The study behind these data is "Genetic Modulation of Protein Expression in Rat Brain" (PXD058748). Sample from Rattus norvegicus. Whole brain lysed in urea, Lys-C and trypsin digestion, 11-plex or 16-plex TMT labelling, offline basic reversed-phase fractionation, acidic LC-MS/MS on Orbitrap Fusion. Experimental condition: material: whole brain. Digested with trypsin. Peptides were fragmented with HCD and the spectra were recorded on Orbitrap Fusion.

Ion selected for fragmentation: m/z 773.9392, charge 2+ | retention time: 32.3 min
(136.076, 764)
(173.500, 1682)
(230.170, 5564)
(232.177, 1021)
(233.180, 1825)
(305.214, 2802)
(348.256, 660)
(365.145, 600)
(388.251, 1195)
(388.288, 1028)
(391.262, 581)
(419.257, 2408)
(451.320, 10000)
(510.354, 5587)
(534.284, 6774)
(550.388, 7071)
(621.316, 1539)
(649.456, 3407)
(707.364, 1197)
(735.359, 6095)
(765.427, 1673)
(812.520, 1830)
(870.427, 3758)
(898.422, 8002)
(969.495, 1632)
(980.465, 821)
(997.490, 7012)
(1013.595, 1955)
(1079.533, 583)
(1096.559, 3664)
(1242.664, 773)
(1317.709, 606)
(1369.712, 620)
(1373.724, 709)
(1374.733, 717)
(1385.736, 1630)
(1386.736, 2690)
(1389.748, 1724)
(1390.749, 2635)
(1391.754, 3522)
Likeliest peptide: [+304.2071]-NDSNYVVK[+304.2071] (very strong, 99%)
Modifications: a TMTpro tag on the N-terminus and a TMTpro tag on K8 | Formula: C56[13C]14H113N13[15N]4O21 | Theoretical neutral mass: 1545.8648 Da | Error: -0.6 ppm | Cleavages seen: 7 of 7 | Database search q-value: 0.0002 | Observed mass: 1545.864 Da | Order not shown by the fragments: none
Interpreted peaks:
451.320  y1
550.388  y2
649.456  y3
812.520  y4
1013.595  y6
419.257  b1
534.284  b2
621.316  b3
735.359  b4
898.422  b5
997.490  b6
1096.559  b7
980.465  b6-17
1079.533  b7-17
391.262  a1
707.364  a4
870.427  a5
969.495  a6
765.427  parent-17(2+)
365.145  int. SNY
136.076  immonium Y
305.214  tag ion